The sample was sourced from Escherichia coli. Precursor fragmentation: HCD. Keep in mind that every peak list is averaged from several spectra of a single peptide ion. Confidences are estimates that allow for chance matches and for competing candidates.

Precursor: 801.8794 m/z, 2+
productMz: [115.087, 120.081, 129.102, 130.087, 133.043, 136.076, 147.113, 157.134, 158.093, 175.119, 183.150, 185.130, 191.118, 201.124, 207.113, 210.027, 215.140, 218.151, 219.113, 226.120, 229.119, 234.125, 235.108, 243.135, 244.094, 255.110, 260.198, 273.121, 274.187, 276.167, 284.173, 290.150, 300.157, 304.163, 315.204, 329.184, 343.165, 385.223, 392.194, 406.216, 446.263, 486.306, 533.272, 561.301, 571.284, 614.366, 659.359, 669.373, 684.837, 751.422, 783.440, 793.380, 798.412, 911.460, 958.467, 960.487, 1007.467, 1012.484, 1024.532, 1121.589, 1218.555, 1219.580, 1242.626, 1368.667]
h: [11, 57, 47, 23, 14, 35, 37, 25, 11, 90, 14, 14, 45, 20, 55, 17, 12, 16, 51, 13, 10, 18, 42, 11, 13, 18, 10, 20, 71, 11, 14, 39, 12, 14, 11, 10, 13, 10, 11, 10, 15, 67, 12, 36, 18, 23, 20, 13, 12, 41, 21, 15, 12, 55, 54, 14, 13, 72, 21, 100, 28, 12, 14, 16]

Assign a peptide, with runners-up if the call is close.
SFSC[+57.0215]PLC[+57.0215]HQPLTR
Reliability: very high
Could also be: none close

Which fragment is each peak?
* 175.119 = y1
* 276.167 = y2
* 486.306 = y4
* 614.366 = y5
* 751.422 = y6
* 911.460 = y7
* 1024.532 = y8
* 1121.589 = y9
* 561.301 = y9²⁺
* 1368.667 = y11
* 684.837 = y11²⁺
* 235.108 = b2
* 158.093 = y1-NH3
* 207.113 = a2
* 793.380 = parent-NH3²⁺
* 120.081 = immonium F
* 133.043 = immonium C(cam)

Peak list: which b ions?
b2.

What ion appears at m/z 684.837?
Identity of m/z 684.837: y11²⁺ - the last 11 residues (SCPLCHQPLTR), charge 2+.